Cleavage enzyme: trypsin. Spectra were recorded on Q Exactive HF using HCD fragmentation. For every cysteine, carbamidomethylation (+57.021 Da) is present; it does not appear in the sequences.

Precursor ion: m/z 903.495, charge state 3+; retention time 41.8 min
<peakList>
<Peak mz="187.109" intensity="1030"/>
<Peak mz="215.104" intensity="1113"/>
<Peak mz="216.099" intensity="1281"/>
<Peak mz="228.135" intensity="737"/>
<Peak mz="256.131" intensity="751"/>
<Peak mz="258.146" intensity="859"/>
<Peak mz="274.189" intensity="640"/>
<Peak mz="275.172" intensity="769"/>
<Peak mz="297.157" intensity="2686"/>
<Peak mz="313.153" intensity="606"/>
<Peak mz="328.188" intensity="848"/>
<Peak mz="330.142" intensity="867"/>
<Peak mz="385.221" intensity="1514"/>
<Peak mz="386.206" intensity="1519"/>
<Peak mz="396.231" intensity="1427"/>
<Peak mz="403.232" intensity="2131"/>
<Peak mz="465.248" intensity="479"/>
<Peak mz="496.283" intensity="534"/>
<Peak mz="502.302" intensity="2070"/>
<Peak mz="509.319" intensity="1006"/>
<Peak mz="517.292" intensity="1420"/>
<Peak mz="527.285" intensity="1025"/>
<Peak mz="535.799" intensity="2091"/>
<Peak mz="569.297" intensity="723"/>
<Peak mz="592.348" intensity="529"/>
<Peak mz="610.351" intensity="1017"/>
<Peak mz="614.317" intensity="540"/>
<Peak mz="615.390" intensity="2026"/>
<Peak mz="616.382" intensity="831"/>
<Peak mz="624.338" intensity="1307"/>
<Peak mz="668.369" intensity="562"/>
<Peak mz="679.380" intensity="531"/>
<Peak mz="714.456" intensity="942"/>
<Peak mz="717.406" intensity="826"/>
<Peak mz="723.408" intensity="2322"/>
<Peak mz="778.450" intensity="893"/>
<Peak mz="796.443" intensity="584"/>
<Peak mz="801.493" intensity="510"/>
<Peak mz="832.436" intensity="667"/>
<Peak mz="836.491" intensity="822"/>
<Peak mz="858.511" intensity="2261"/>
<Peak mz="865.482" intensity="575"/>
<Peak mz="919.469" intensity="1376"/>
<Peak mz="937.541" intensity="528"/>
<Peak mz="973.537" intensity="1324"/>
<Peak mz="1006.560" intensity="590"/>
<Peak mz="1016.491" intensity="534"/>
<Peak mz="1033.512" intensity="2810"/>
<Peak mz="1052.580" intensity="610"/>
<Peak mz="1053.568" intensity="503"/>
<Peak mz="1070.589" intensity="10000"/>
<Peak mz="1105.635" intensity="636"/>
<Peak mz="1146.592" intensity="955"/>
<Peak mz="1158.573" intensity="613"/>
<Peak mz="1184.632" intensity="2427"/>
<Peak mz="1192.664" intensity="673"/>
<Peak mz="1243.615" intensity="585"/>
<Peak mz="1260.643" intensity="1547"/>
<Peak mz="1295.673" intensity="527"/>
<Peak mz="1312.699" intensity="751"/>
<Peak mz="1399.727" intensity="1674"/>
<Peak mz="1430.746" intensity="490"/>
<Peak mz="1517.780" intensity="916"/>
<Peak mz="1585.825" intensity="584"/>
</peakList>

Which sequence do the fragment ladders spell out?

The precursor, m/z 903.495 with charge state 3+, has neutral mass 2707.463 Da.

Beginning at water plus a proton (19.018), read the y ions from the C-terminus:
y2 275.172: +256.154 = tentatively K + Q, order unknown
y3 403.232: +128.060 = Q
y4 502.302: +99.070 = V
y5 615.390: +113.088 = L/I
y6 714.456: +99.066 = V
y7 801.493: +87.037 = S
y8 858.511: +57.018 = G
y9 973.537: +115.026 = D
y10 1070.589: +97.052 = P
y11 1184.632: +114.043 = N
y12 1312.699: +128.067 = Q
y13 1399.727: +87.028 = S
y ion 1585.825: +186.098 = tentatively W, or S + V, order unknown
Mass difference, last y ion to MH+: 1122.65 = a stretch of undetermined residues

Series: b; read from: N-terminus; start: a proton (1.007):
b2 215.104: +214.097 = tentatively D + V, order unknown
b3 328.188: +113.084 = L/I
b5 496.283: +168.095 = tentatively A + P, order unknown
b6 624.338: +128.055 = Q
b7 723.408: +99.070 = V
b8 836.491: +113.083 = L/I
b9 937.541: +101.050 = T

Between the cleavages of b 937.541 and y 1585.825, by the precursor mass: 186.11 = tentatively S + V, order unknown

From these steps alone: <gap 214.097>L<gap 168.095>QVLT<gap 186.11><gap 186.098>SQNPDGSVLVQ<gap 256.154>. Mass does not tell L from I, so L stands for either.

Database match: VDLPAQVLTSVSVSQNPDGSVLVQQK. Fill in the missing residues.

214.097: VD, 214.095 by calculation
168.095: PA, 168.090 by calculation
186.11: SV, 186.100 by calculation
186.098: SV, 186.100 by calculation
256.154: QK, 256.154 by calculation
Total: 2707.439 Da calculated, 2707.463 Da from the precursor.

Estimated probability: 99%
Peak identities: {"275.172": "y2", "403.232": "y3", "502.302": "y4", "615.390": "y5", "714.456": "y6", "801.493": "y7", "858.511": "y8", "973.537": "y9", "1070.589": "y10", "535.799": "y10^2", "1184.632": "y11", "1312.699": "y12", "1399.727": "y13", "1585.825": "y15", "215.104": "b2", "328.188": "b3", "496.283": "b5", "624.338": "b6", "723.408": "b7", "836.491": "b8", "937.541": "b9", "258.146": "y2-17", "385.221": "y3-18", "386.206": "y3-17", "1052.580": "y10-18", "1053.568": "y10-17", "527.285": "y10-17^2", "1295.673": "y12-17", "1006.560": "b10-18", "1105.635": "b11-18", "1192.664": "b12-18", "187.109": "a2", "216.099": "internal-SQ", "228.135": "internal-QV", "297.157": "internal-PAQ", "330.142": "internal-SQN", "569.297": "internal-PDGSVL"}